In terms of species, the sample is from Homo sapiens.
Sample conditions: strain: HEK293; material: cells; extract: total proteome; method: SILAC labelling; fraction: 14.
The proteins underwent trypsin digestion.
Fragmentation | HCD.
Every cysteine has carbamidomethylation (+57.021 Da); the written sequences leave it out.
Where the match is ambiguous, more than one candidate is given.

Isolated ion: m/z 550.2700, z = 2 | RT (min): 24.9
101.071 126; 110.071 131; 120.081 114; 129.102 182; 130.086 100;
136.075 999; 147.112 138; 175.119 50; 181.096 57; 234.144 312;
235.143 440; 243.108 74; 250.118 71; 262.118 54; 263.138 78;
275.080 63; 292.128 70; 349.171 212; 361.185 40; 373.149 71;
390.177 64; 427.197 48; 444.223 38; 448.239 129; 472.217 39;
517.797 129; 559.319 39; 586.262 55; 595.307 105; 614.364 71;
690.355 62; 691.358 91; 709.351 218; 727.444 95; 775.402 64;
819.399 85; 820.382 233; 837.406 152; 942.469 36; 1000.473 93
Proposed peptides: {"VYQNFVDSK": "90%"}
Elemental formula: C50H74N12O16; Calculated mass: 1098.5346 Da; Error: -8.3 ppm; Share of listed intensity explained: 77%; Backbone bonds with an ion: 8 of 8; Precursor neutral mass: 1098.525 Da; Order not fixed by the main ion series: none
Peak assignments:
- 101.071: Imm-Q
- 120.081: Imm-F
- 129.102: y(1)-18
- 130.086: y(1)-17
- 136.075: Imm-Y
- 147.112: y(1)
- 234.144: y(2)
- 235.143: a(2)
- 243.108: int(QN)
- 262.118: int(NF)
- 263.138: b(2)
- 292.128: int(YQ)
- 349.171: y(3)
- 361.185: int(NFV)
- 390.177: int(QNF)
- 448.239: y(4)
- 595.307: y(5)
- 709.351: y(6)
- 819.399: y(7)-18
- 820.382: y(7)-17
- 837.406: y(7)
- 1000.473: y(8)